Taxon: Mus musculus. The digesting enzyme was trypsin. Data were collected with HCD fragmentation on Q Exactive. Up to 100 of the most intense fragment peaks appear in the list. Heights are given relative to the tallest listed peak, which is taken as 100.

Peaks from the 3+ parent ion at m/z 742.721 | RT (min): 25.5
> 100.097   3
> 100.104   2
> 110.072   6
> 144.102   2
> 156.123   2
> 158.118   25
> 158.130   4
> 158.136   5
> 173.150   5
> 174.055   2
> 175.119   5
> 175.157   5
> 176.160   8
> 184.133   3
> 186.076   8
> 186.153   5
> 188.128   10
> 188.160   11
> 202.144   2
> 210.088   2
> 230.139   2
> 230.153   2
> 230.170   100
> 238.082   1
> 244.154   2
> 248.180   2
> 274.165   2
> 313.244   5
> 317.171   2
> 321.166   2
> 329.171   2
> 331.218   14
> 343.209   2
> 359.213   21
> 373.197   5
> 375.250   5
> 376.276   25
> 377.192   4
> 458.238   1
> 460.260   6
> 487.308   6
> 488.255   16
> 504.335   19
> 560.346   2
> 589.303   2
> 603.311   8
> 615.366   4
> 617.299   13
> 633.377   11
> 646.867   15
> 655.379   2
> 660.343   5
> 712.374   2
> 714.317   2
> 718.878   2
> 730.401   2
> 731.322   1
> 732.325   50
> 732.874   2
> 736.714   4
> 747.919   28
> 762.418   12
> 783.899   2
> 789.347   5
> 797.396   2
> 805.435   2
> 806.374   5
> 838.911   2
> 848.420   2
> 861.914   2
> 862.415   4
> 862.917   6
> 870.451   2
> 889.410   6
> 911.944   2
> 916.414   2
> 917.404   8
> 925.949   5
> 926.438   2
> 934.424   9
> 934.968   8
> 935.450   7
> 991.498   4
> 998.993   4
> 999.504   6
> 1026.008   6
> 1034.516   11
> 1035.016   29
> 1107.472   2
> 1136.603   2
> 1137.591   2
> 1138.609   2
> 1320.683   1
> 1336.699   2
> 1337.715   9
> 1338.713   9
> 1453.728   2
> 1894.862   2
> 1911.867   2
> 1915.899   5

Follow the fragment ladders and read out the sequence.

Charge 3+ and m/z 742.721 put the neutral mass of the precursor at 2225.141 Da.

y ions, from the C-terminus, starting at water plus a proton (19.018):
y1 376.276: +357.258 = K(+229.16)
y2 504.335: +128.059 = Q
y3 633.377: +129.042 = E
y4 762.418: +129.041 = E
Whole peptide (MH+) minus the last y ion: 1463.73 = residues not identified by this step

Here is the b series, read from the N-terminus and starting from a proton (1.007):
b1 359.213: +358.206 = E with the terminal +229.16
b2 488.255: +129.042 = E
b3 617.299: +129.044 = E
b4 732.325: +115.026 = D
b5 789.347: +57.022 = G
b6 917.404: +128.057 = Q
b7 1107.472: +190.068 = W(+3.99)

b 1107.472 plus y 762.418 differs from the neutral mass plus two protons by 357.27 = K(+229.16)

For the matched peptide, [+229.1629]-EEEDGQW[+3.9949]K[+229.1629]EEQK[+229.1629], the calculated mass is 2225.142 Da.

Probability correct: 0.90
Fragment annotation: 230.170 (whole tag); 331.218 (a1); 359.213 (b1); 373.197 (y4-NH3++); 376.276 (y1); 460.260 (a2); 487.308 (y2-NH3); 488.255 (b2); 504.335 (y2); 560.346 (y5++); 589.303 (a3); 615.366 (y3-H2O); 617.299 (b3); 633.377 (y3); 646.867 (y6-NH3++); 655.379 (y6++); 714.317 (b4-H2O); 732.325 (b4); 732.874 (b8++); 736.714 (parent-H2O+++); 747.919 (y8++); 762.418 (y4); 789.347 (b5); 797.396 (b9++); 805.435 (y9++); 861.914 (b10++); 862.415 (b10++ 13C); 862.917 (b10++ 13C2); 889.410 (a6); 917.404 (b6); 925.949 (b11++); 1107.472 (b7)